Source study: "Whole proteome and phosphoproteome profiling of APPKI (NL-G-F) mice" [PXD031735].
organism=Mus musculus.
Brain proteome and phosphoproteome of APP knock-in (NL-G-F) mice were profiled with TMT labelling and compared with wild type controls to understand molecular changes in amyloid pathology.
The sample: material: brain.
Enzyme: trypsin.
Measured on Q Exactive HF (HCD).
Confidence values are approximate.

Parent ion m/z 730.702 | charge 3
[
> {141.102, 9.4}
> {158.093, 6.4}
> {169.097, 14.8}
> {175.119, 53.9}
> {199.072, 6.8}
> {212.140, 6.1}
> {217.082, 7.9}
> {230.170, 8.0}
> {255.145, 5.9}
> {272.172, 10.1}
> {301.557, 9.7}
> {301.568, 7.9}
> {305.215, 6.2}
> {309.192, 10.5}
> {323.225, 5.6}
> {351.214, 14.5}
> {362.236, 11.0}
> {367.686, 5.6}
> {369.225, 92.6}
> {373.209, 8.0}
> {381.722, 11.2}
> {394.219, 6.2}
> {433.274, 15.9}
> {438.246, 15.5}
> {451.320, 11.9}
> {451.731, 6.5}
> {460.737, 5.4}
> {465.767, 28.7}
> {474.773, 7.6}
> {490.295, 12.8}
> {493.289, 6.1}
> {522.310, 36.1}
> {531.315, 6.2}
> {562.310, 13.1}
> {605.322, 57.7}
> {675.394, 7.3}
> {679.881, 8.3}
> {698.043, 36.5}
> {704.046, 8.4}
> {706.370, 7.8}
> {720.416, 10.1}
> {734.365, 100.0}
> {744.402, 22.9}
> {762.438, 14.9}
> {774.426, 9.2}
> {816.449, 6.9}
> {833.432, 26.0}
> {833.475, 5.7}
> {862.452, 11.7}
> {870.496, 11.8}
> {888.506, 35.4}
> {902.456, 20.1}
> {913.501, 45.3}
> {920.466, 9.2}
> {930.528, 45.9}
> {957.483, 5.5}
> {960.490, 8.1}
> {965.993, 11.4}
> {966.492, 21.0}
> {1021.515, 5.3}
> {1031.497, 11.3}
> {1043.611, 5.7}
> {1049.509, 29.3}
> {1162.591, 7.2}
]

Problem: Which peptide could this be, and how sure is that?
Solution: [+304.2071]-GAGDEVSELPAPARS[+79.9663]PPR
Certainty: 99%
Next best: none close

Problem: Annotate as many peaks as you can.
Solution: internal PA-CO 141.102 | y1-NH3 158.093 | internal PA 169.097 | y1 175.119 | internal SE-H2O 199.072 | internal SE 217.082 | y2-NH3 255.145 | y2 272.172 | tag ion 305.215 | y3-H2O 351.214 | b1 362.236 | y3 369.225 | y7-H3PO4++ 381.722 | b2 433.274 | y4-H3PO4 438.246 | y9-H3PO4++ 465.767 | b3 490.295 | internal PAPAR 493.289 | y10-H3PO4++ 522.310 | b4 605.322 | y13-H3PO4++ 679.881 | precursor-H3PO4+++ 698.043 | a5 706.370 | b5 734.365 | y14-H3PO4++ 744.402 | y7-H3PO4 762.438 | b6 833.432 | y8-H3PO4 833.475 | b15-H3PO4++ 862.452 | b7-H2O 902.456 | b7 920.466 | y9-H3PO4 930.528 | a8 1021.515 | b8-H2O 1031.497 | y10-H3PO4 1043.611 | b8 1049.509 | b9 1162.591

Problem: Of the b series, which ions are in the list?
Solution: b1, b2, b3, b4, b5, b6, b7, b8 and b9.

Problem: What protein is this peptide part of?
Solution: Voltage-dependent calcium channel beta subunit-associated regulatory protein (Cbarp, Q66L44), residues 506 to 523.

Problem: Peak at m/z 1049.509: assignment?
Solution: You are looking at b8 at m/z 1049.509, which corresponds to the first 8 residues (GAGDEVSE), charge 1+.